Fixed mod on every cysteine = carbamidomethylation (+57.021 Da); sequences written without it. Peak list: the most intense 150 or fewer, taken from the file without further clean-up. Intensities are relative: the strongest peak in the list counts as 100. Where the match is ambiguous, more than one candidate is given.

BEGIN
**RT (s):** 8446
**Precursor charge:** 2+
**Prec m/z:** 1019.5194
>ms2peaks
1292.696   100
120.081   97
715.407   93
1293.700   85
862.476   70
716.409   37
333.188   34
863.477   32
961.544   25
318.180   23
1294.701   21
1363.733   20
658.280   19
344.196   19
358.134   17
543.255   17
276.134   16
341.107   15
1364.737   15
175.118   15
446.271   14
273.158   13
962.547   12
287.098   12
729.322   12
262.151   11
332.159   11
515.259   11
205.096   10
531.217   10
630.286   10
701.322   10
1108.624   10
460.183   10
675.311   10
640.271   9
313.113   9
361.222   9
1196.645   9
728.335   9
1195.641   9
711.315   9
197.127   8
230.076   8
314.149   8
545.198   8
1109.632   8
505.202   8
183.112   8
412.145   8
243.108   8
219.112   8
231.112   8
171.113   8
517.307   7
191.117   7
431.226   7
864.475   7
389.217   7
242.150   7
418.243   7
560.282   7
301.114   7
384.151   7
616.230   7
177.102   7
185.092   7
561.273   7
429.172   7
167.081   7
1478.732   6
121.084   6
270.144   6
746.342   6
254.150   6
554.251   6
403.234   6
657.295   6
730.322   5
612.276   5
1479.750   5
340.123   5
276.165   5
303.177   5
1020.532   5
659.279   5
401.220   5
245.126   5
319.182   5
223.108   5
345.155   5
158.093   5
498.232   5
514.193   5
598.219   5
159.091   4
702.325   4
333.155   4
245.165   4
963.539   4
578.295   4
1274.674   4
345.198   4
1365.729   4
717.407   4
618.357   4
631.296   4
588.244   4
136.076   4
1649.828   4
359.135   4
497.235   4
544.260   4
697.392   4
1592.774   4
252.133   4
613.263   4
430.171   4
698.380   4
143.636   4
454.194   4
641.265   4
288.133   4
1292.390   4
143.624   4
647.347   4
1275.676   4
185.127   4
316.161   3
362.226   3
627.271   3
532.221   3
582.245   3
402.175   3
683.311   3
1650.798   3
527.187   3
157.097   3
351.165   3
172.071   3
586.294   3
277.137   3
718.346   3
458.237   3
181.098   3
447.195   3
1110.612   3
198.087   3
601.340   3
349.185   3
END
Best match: LGFAGNDAPSFVFPTAIASR [confident, 99%]
Theoretical neutral mass: 2037.0320 Da
Explained intensity: 74%
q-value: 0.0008
Source protein: Actin-related protein 3 (DASC09_028270, A0AAV5QL51)
Precursor neutral mass: 2037.024 Da
Residues the ladder does not order: L1-G2, G5-N6
Assignments: y1 175.118, y2 262.151, y3 333.188, y4 446.271, y5 517.307, y6 618.357, y7 715.407, y8 862.476, y9 961.544, y10 1108.624, y11 1195.641, y12 1292.696, y13 1363.733, y16 1649.828, b2 171.113, b3 318.180, b4 389.217, b6 560.282, b7 675.311, b8 746.342, b16 1592.774, y1-NH3 158.093, y2-NH3 245.126, y3-NH3 316.161, y7-H2O 697.392, y7-NH3 698.380, y12-H2O 1274.674, b6-NH3 543.255, b7-H2O 657.295, b7-NH3 658.280, b8-H2O 728.335, b8-NH3 729.322, a4 361.222, a8 718.346, internal PS-CO 157.097, internal PS-H2O 167.081, internal GN 172.071, internal GF-CO 177.102, internal PS 185.092, internal AI 185.127, internal FA-CO 191.117, internal GF 205.096, internal FA 219.112, internal ND 230.076, internal AGN 243.108, internal PTA-H2O 252.133, internal PTA 270.144, internal GFA 276.134, internal GND 287.098, internal NDA 301.114, internal PSF-H2O 314.149, internal PSF 332.159, internal GFAG 333.155, internal VFP 344.196, internal AGND 358.134, internal PSFV 431.226, internal PSFVF 578.295, Imm-F 120.081, Imm-F+i 121.084, internal GFA+i 277.137, b3+i 319.182, internal VFP+i 345.198, internal AGND+i 359.135, a4+i 362.226, b6-NH3+i 544.260, b7-NH3+i 659.279, y7+i 716.409, y7+2i 717.407, b8-NH3+i 730.322, y8+i 863.477, y8+2i 864.475, y9+i 962.547, y10+i 1109.632, y11+i 1196.645, y12-H2O+i 1275.676, y12+i 1293.700, y12+2i 1294.701, y13+i 1364.737, y13+2i 1365.729

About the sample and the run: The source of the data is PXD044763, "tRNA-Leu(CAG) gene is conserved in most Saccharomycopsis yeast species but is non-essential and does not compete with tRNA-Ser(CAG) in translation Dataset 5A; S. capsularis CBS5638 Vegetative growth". Taxon: Saccharomycopsis capsularis. Sample conditions: strain: CBS5638; material: cells; time: 3 days (vegetative growth); medium: YPD agar. The proteins underwent trypsin digestion. The mass spectrometer used was Q Exactive, with HCD as the fragmentation method.